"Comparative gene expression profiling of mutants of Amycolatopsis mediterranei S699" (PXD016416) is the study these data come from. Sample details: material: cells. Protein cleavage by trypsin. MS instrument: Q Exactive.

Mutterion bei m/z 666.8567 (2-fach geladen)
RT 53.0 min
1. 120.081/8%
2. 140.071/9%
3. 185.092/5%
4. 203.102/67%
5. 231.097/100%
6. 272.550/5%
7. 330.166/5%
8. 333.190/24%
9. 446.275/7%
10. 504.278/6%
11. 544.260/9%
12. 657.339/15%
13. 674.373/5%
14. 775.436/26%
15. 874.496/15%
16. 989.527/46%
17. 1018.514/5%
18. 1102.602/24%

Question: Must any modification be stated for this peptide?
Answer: None to report.

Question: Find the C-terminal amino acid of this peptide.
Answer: Lysine (K).

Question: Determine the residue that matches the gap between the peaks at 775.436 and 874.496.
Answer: Delta = 99.060; match: valine (V) (residue mass 99.068).

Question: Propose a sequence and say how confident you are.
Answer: TEIDVTDLIWK (prob. 99%)

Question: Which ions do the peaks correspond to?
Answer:
* 231.097 = b2
* 203.102 = a2
* 989.527 = y8
* 775.436 = y6
* 1102.602 = y9
* 333.190 = y2
* 874.496 = y7
* 446.275 = y3
* 330.166 = TDL internal

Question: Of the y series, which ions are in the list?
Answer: y2, y3, y6, y7, y8 and y9.